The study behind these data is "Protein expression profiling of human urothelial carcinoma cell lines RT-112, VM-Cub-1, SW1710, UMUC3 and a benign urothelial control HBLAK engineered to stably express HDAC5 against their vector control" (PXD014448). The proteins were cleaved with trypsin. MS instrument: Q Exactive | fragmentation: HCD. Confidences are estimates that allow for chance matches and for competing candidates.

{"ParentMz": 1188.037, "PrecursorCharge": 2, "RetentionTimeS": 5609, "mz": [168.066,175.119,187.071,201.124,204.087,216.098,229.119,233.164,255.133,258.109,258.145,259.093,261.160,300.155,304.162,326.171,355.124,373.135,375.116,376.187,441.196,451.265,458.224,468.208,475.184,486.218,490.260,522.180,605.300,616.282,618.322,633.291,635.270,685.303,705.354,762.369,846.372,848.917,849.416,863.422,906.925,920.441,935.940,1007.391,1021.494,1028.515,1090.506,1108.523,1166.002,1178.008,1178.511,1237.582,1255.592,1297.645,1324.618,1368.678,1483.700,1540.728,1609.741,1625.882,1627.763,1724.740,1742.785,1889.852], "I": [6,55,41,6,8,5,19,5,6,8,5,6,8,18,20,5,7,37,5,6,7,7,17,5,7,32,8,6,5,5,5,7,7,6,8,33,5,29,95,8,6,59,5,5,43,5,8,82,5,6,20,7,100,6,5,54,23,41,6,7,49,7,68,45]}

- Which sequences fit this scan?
  GEADLFDSGDIFSTGTGSQSVER, firm

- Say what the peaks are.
  y1: 175.119
b2: 187.071
internal DL-CO: 201.124
internal SQ: 216.098
internal DL: 229.119
internal LF-CO: 233.164
b3: 258.109
internal LF: 261.160
internal ADL: 300.155
y2: 304.162
b4-H2O: 355.124
b4: 373.135
internal DSGD: 375.116
internal DLF: 376.187
a5: 458.224
b5-H2O: 468.208
b5: 486.218
y4: 490.260
y5: 618.322
b6: 633.291
y6: 705.354
y7: 762.369
y8: 863.422
y9: 920.441
b10: 1007.391
y10: 1021.494
y11-H2O: 1090.506
y11: 1108.523
y12-H2O: 1237.582
y12: 1255.592
y13: 1368.678
y14: 1483.700
y15: 1540.728
y16-H2O: 1609.741
y16: 1627.763
y17: 1742.785
y18: 1889.852